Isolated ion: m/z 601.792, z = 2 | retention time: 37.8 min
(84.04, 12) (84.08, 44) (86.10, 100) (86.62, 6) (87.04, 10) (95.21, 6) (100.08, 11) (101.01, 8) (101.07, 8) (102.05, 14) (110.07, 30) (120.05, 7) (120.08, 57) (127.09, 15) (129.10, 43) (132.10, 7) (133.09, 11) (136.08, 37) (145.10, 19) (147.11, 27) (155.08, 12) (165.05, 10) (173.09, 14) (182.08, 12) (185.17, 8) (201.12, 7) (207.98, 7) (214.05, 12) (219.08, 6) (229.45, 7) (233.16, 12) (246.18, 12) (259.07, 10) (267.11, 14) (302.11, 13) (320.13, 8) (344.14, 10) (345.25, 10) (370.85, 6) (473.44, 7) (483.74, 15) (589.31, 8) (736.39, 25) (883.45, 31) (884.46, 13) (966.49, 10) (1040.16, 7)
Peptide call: ATM(ox)FFDEVVK
Match confidence: 0.99
Matched intensity: 47% | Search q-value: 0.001 | Protein match: Coenzyme Q-binding protein COQ10 homolog A, mitochondrial (COQ10A, Q96MF6) | Position in protein: 206-215 | Observed mass: 1201.569 Da
Fragment annotation:
84.04  imm. E-H2O
84.08  imm. K-NH3
102.05  imm. E
120.08  imm. F
129.10  y1-H2O
145.10  a2
147.11  y1
155.08  b2-H2O
173.09  b2
246.18  y2
302.11  b3-H2O
320.13  b3
344.14  int. DEV
345.25  y3
589.31  y5
736.39  y6
883.45  y7
966.49  y8-CH4SO

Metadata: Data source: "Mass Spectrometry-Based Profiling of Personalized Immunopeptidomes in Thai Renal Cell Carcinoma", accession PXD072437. Organism of origin: Homo sapiens. Experimental condition: material: kidney tumour tissue; clinical group: renal cell carcinoma; extract: HLA class I immunopeptides (W6/32 immunoprecipitation); fraction: 6. No protease digestion was performed before the peptides were measured. MS instrument: Q Exactive HF.